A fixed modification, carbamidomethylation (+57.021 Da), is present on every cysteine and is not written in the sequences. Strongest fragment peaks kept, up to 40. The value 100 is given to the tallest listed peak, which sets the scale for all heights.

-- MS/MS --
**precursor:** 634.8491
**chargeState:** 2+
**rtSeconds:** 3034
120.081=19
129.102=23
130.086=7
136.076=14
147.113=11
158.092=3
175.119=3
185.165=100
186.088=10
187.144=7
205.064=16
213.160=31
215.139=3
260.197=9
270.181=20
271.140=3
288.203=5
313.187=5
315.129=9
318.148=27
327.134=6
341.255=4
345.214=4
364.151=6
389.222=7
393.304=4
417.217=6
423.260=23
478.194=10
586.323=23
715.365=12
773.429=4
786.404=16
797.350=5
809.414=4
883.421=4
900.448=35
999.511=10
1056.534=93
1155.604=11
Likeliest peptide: IVGVNAEYYLK (0.99)
Chemical formula: C60H93N13O17 | Precursor error: +1.9 ppm | Explained intensity: 80% | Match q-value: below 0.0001 | Taxon: Schistosoma mansoni | Neutral mass: 1267.684 Da | Order taken from the database: none
Fragment ions: 147.113 [y1], 260.197 [y2], 423.260 [y3], 586.323 [y4], 715.365 [y5], 786.404 [y6], 900.448 [y7], 999.511 [y8], 1056.534 [y9], 1155.604 [y10], 213.160 [b2], 270.181 [b3], 129.102 [y1-H2O], 130.086 [y1-NH3], 883.421 [y7-NH3], 185.165 [a2], 158.092 [int. NA-CO], 186.088 [int. NA], 271.140 [int. GVN], 315.129 [int. NAE], 327.134 [int. YY], 364.151 [int. AEY], 478.194 [int. NAEY], 136.076 [immonium Y]

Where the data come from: The sample was taken from Schistosoma mansoni. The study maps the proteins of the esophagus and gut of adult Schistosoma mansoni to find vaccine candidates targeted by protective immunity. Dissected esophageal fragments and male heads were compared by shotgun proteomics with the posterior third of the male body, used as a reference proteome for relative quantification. Conditions of this sample: material: esophageal fragment; time: adult, 45 days after mouse infection. Protease for the digest: trypsin.